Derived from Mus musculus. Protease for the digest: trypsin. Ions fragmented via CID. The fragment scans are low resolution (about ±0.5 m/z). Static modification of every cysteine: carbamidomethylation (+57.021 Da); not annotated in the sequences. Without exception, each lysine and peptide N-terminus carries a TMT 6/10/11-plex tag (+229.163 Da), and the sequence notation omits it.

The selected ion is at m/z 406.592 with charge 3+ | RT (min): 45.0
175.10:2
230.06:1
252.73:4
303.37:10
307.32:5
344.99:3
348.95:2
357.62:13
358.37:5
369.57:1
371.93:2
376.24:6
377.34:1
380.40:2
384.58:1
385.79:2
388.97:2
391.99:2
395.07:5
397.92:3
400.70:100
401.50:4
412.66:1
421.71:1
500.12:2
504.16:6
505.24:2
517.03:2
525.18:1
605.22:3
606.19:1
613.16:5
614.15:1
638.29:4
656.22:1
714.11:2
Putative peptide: AQALTQK - 0.95
Chemical formula: C48[13C]8H98N12[15N]2O15
Bonds covered: 5 of 6
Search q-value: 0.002
Order not fixed by the main ion series: A1-Q2
Peak labels: 400.70 = p-18^3, 357.62 = b5^2, 303.37 = y3^2, 504.16 = y2, 376.24 = y1, 613.16 = b4, 395.07 = y5^2, 605.22 = y3, 500.12 = b3, 505.24 = y2 13C, 377.34 = y1 13C, 614.15 = b4 13C, 606.19 = y3 13C